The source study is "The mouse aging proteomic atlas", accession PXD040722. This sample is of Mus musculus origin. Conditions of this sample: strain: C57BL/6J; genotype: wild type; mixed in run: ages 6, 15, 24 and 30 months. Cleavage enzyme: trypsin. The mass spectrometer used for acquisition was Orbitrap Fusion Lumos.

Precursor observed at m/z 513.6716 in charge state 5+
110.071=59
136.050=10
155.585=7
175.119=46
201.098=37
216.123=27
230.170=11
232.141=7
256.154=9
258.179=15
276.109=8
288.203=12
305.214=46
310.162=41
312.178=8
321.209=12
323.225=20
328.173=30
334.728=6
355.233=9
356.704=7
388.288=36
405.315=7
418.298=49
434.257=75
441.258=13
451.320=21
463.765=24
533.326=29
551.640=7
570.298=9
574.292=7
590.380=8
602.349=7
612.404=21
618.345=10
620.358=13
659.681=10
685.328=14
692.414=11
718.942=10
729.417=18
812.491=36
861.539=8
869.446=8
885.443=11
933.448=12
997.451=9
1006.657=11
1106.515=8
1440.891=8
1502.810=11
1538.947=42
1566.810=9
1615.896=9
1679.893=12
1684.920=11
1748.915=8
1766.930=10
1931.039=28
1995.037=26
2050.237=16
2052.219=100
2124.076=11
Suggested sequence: (tmtpro)-EVSM(ox)DDHK(tmtpro)LSLDELH(ox)R
Probability: 75%
Matched peaks:
* 110.071 = imm(H)
* 175.119 = y_1
* 305.214 = tag ion
* 310.162 = y_2-H2O
* 328.173 = y_2
* 434.257 = b_1
* 441.258 = y_3
* 533.326 = b_2
* 570.298 = y_4
* 602.349 = b_3-H2O
* 620.358 = b_3
* 685.328 = y_5
* 885.443 = y_7
* 933.448 = b_6-CH4SO
* 997.451 = b_6
* 1502.810 = b_8-CH4SO
* 1566.810 = b_8
* 1615.896 = b_9-CH4SO
* 1679.893 = b_9
* 1748.915 = b_10-H2O
* 1766.930 = b_10
* 1931.039 = b_12-CH4SO
* 1995.037 = b_12
* 2124.076 = b_13